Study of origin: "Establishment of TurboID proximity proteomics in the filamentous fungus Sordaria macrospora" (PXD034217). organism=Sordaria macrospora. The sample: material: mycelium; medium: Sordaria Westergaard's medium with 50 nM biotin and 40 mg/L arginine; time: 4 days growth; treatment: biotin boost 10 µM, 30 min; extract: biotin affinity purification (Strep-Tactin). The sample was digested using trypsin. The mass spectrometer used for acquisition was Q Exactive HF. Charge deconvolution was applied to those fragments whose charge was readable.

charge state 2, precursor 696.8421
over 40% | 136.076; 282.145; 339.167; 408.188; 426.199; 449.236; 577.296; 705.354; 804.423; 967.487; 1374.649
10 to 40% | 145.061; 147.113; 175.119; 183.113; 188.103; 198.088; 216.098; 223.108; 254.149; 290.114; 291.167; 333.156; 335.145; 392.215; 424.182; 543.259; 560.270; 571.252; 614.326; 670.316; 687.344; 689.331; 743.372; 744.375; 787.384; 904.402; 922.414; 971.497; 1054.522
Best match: [Gln->pyro-Glu]-QVAGSYVQQGTGSK
Confidence: near certain, 99%
Modified residues: cyclisation to pyroglutamate on the N-terminus; Calculated monoisotopic mass: 1391.6681 Da; Intensity explained: 75%; Cleavages seen: 10 of 13; Source protein: Rab GDP dissociation inhibitor (SMACR_01701, A0A8S9A132); Residues: 110-123; Organism: Sordaria macrospora; Order not shown by the fragments: Q1-A3, G12-S13
Peak assignments:
imm(Y)	136.076
internal GS	145.061
y1	147.113
a2	183.113
internal AGS-H2O	198.088
internal AGS	216.098
a3	254.149
b3	282.145
y3	291.167
b4	339.167
y4	392.215
b5-H2O	408.188
b5	426.199
y5	449.236
y6-NH3	560.270
b6-H2O	571.252
y6	577.296
b7-H2O	670.316
y7-H2O	687.344
y7	705.354
y8	804.423
y9	967.487
y10	1054.522